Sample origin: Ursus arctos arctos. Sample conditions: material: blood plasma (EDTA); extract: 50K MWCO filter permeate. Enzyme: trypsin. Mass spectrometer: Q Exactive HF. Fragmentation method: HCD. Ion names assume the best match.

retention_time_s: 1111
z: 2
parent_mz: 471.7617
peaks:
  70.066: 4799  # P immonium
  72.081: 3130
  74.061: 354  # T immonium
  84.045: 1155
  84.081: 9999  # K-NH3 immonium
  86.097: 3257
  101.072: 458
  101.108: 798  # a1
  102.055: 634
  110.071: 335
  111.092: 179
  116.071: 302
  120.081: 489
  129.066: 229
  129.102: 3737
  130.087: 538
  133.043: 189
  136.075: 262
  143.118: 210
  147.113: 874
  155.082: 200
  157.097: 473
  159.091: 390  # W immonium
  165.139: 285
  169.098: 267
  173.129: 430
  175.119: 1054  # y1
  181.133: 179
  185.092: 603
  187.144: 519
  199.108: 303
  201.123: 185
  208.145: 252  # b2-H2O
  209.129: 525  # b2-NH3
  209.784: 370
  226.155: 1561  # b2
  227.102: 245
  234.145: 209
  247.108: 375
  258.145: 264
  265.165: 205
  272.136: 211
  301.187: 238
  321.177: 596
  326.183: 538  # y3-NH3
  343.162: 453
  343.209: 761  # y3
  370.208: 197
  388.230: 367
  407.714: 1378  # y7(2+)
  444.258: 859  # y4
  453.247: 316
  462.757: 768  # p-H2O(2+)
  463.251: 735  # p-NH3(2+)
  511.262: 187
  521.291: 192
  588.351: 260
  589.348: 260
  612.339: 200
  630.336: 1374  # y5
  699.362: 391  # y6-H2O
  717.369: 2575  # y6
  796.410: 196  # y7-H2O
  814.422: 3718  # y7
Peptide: KPSWTPAR 99%
Modifications: none | Calculated monoisotopic mass: 941.5083 Da | Mass error: +0.6 ppm | Share of listed intensity explained: 57% | Backbone bonds with an ion: 6 of 7 | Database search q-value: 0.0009 | Source protein: Ig-like domain-containing protein (A0A452R730) | Observed mass: 941.509 Da